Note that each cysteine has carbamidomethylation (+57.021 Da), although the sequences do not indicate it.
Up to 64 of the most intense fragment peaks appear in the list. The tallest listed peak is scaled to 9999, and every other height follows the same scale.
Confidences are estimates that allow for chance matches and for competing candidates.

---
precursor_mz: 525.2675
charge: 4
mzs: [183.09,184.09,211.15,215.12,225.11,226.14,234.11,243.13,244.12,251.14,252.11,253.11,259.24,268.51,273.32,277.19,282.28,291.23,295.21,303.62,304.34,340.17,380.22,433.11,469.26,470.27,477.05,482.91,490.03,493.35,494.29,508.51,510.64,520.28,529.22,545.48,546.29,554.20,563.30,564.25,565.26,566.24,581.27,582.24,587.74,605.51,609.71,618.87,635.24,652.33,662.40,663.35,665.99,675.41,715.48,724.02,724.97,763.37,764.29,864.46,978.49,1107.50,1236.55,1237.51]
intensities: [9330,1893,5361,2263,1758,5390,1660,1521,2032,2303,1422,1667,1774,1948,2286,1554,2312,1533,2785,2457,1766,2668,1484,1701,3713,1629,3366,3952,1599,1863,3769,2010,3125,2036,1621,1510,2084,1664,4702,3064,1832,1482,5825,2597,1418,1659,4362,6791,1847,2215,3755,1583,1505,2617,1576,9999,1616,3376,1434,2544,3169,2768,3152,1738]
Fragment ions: y2 +AK[Label:13C(6)15N(2)] (226.14), y4 +NE (469.26), y6 +GK[Label:13C(6)15N(2)] (662.40), y7 +T (763.37), y8 +T (864.46), y9 +N (978.49), y9++ (490.03), y10 +E (1107.50), y10++ (554.20), y11 +E (1236.55), y11++ (618.87), y12++ +L (675.41), y13++ +P (724.02), y13+++ (482.91), b2 +NK[Label:13C(6)15N(2)] (251.14), b3 +E (380.22), b4 +N (494.29), b5 +S (581.27), b5++ (291.23), b6 +A (652.33), b2-NH3 (234.11), b5-H2O (563.30), b6-NH3 (635.24), b5 isotope (582.24), y6 isotope (663.35), y7 isotope (764.29), y11 isotope (1237.51)
Best candidate: NK[Label:13C(6)15N(2)]ENSAPLEENTTGK[Label:13C(6)15N(2)]NEAK[Label:13C(6)15N(2)], probability 99%
PTMs: a heavy SILAC label on K2, a heavy SILAC label on K15 and a heavy SILAC label on K19; Monoisotopic mass: 2097.0400 Da; Error: +0.4 ppm; Share of listed intensity explained: 50%; Bonds covered: 14 of 18; Organism: Homo sapiens; Measured neutral mass: 2097.041 Da; Order not fixed by the main ion series: N1-K2, G14-K15, N16-E17, A18-K19

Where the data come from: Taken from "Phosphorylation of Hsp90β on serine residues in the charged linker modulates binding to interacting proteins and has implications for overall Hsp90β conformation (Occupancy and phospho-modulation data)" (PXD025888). Sampled organism(s): Homo sapiens. MS used: Orbitrap Fusion. Low-resolution MS/MS; allow 0.5 m/z on fragment masses.